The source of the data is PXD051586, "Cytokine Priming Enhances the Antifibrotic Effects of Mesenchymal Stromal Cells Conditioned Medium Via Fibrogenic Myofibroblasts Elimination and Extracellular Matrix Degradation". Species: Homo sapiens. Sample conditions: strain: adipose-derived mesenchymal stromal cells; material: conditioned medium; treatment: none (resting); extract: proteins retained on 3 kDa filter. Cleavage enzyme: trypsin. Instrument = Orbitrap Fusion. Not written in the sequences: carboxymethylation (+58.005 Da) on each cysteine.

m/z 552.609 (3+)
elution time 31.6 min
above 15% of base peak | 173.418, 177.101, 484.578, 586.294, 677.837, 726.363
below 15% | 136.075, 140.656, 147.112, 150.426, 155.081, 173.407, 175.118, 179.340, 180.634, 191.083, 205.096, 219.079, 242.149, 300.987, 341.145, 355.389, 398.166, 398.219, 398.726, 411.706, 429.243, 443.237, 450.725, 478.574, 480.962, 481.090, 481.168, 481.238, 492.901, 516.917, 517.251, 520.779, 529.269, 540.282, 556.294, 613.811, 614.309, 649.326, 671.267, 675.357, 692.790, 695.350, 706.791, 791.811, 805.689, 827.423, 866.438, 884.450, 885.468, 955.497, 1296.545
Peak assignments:
ion	m/z
y1	175.12
a2	177.10
b2	205.10
int(PGAD)	341.15
int(PGADG)	398.17
y16^3+	484.58
y5	529.27
y12^2+	556.29
y6	586.29
y13^2+	613.81
y13^2+ isotope	614.31
y14^2+	649.33
y15^2+	677.84
y16^2+	726.36
y8	827.42
y9-H2O	866.44
y9	884.45
y10	955.50
Sequences that fit:
1. GFPGADGVAGP[Oxidation]KGPAGER: 0.75
Precursor neutral mass: 1654.805 Da